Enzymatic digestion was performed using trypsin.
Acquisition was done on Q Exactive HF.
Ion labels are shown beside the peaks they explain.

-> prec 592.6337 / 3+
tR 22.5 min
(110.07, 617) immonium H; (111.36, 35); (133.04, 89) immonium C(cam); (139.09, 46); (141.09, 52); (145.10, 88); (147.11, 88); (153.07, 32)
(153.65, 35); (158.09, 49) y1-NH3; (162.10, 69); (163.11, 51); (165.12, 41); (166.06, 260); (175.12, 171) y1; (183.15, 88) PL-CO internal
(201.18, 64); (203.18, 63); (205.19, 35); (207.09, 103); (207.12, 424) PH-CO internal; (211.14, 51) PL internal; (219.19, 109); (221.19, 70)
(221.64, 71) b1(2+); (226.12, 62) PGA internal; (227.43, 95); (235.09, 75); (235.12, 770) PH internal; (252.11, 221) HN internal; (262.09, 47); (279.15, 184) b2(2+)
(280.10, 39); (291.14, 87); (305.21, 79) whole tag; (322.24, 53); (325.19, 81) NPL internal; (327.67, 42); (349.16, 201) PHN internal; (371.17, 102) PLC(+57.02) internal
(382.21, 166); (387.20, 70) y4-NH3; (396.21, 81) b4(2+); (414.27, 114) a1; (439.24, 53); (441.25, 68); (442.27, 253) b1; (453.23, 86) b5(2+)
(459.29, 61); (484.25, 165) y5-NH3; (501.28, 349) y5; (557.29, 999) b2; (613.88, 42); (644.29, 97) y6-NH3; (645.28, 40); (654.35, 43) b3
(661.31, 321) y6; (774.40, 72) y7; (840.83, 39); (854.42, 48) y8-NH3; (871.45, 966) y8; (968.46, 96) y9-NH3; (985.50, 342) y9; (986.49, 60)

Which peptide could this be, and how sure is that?
(+304.21)-HDPHNPLC(+57.02)PGATR [99%]

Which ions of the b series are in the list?
b1, b2, b3, b4 and b5.

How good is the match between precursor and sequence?
Expected m/z 592.6353; deviation -2.7 ppm.

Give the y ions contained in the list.
y1, y5, y6, y7, y8 and y9.